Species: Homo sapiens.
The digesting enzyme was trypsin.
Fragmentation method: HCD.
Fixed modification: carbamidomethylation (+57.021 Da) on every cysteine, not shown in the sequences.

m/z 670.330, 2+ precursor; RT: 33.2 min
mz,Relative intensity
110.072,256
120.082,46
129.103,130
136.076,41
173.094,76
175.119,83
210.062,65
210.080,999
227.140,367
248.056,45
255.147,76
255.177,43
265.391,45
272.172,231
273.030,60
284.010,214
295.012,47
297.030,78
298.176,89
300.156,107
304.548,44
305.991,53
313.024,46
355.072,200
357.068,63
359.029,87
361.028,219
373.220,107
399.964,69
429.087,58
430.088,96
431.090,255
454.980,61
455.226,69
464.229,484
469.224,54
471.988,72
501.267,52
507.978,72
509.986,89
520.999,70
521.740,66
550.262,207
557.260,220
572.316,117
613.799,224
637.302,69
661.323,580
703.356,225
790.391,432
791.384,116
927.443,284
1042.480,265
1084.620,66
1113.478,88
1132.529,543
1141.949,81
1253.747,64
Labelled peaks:
175.119  y1 +R
272.172  y2 +P
373.220  y3 +T
572.316  y5 +AQ
703.356  y6 +M
790.391  y7 +S
927.443  y8 +H
464.229  y8^2
1042.480  y9 +D
521.740  y9^2
557.260  y10^2 +A
613.799  y11^2 +L
227.140  b2 +[Acetyl]-AL
298.176  b3 +A
550.262  b5 +DH
637.302  b6 +S
255.147  y2-NH3
455.226  y8-H2O^2
661.323  parent-H2O^2
300.156  int(LAD)
110.072  imm H
Possible sequences:
- [Acetyl]-ALADHSMAQTPR | 99%
Chemical formula: C55H90N18O19S
Intensity explained: 50%
From protein: Signal recognition particle receptor subunit alpha (SRPRA, P08240)
Residues: 569-580
Species: Homo sapiens
Order not fixed by the main ion series: A8-Q9